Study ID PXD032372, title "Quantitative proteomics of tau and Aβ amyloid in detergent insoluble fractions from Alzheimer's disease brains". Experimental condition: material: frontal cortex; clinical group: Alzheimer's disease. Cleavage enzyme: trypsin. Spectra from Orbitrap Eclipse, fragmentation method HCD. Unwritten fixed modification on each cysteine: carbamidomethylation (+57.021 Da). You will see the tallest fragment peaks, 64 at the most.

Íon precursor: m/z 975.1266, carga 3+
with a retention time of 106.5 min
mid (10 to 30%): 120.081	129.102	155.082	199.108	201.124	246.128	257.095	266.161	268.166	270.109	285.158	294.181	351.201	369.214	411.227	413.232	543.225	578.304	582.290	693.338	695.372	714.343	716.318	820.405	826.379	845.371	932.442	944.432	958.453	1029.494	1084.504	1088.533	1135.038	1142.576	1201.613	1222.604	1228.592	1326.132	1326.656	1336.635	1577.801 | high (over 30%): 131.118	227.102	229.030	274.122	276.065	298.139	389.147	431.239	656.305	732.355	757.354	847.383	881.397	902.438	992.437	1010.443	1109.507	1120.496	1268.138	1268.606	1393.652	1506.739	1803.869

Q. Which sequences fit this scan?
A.
* ICDPGLTSFEPEALGNLVEGMDFHKF [secure, 99%]

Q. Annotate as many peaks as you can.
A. y2 294.181 | y3 431.239 | y4 578.304 | y5 693.338 | y7 881.397 | y8 1010.443 | y9 1109.507 | y10 1222.604 | y11 1336.635 | y12 1393.652 | y13 1506.739 | y16 1803.869 | y16(2+) 902.438 | b2 274.122 | b3 389.147 | b5 543.225 | b6 656.305 | b7 757.354 | b10 1120.496 | y3-H2O 413.232 | y8-H2O 992.437 | y17-NH3(2+) 958.453 | b8-H2O 826.379 | a2 246.128 | int. PG 155.082 | int. EP-CO 199.108 | int. EP 227.102 | int. HK 266.161 | int. PGL 268.166 | int. DPG 270.109 | int. CD 276.065 | int. PEA 298.139 | int. PGLT 369.214 | int. PEALGN 582.290 | imm(F) 120.081

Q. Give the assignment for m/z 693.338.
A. At m/z 693.338: y5, corresponding to the last 5 residues (DFHKF), charge 1+.

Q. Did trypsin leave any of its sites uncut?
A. 1 altogether: after K25.

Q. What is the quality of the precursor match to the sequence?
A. The expected m/z is 975.1262, making the error +0.4 ppm.

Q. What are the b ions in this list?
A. b2, b3, b5, b6, b7 and b10.